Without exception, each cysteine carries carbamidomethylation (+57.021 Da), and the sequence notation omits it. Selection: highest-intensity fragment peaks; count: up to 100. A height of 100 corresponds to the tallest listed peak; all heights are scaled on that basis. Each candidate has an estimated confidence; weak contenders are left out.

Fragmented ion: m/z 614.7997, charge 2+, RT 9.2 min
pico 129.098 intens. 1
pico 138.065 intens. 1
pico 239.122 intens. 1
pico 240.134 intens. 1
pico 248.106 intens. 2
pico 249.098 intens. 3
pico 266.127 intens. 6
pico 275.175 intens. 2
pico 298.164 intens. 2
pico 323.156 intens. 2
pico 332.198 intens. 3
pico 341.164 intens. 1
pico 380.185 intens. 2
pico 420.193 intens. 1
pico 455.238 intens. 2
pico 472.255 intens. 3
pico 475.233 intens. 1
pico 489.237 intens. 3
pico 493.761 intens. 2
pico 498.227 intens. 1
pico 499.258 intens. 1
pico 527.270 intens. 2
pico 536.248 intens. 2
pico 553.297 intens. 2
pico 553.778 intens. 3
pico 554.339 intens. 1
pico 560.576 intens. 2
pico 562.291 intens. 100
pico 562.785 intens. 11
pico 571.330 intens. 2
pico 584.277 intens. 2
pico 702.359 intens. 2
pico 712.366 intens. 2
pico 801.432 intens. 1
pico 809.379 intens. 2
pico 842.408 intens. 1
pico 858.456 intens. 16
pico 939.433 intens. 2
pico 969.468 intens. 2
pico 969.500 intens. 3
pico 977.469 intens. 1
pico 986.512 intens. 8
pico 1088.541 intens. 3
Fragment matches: y2 +QK (275.175); y4 +TW (562.291)
Matches:
- HCLAQGTWQK (low)

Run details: Sample: Mus musculus. The study asks how dysbiosis (altered gut flora, for example after antibiotic treatment) changes protein levels in mouse liver and kidney, focusing on drug-metabolizing enzymes and transporters relevant to pharmacokinetics. Recorded for this sample: material: liver. Proteolysis: trypsin. MS used: TripleTOF 5600.